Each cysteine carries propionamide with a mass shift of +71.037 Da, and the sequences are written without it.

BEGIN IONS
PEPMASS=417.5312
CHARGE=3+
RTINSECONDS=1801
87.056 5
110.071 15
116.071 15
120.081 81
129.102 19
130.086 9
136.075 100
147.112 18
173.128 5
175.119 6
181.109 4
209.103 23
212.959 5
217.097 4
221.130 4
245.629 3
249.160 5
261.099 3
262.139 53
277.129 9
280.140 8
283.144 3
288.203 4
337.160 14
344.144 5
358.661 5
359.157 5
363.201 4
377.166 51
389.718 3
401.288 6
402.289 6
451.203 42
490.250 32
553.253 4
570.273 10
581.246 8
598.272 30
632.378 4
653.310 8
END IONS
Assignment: HAAGNFYIN(deam)DK
Conf.: confident
Modified residues: deamidation on N9; Calculated mass: 1249.5728 Da; Precursor error: -0.8 ppm; Share of listed intensity explained: 86%; Cleavages seen: 9 of 10; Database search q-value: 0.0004; Species: Bos taurus; Precursor neutral mass: 1249.572 Da
Peak assignments: imm. Y 136.075, imm. F 120.081, y(2) 262.139, y(3) 377.166, b(5) 451.203, y(4) 490.250, b(6) 598.272, b(2) 209.103, y(1)-H2O 129.102, y(1) 147.112, imm. H 110.071, b(4) 337.160, a(6) 570.273, y(1)-NH3 130.086, b(6)-NH3 581.246, y(5) 653.310, b(3) 280.140, imm. N 87.056, internal IN(deam)D 344.144, y(3)-H2O 359.157, b(5)-H2O^2 217.097, a(2) 181.109, y(4)^2 245.629

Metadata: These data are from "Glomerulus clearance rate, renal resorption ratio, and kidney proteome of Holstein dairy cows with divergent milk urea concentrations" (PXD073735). Species sampled: Bos taurus. Experimental condition: strain: German Holstein; material: kidney cortex and medulla; medium: total mixed ration, 15% crude protein. For digestion, trypsin was used. The spectra were recorded on Q Exactive HF.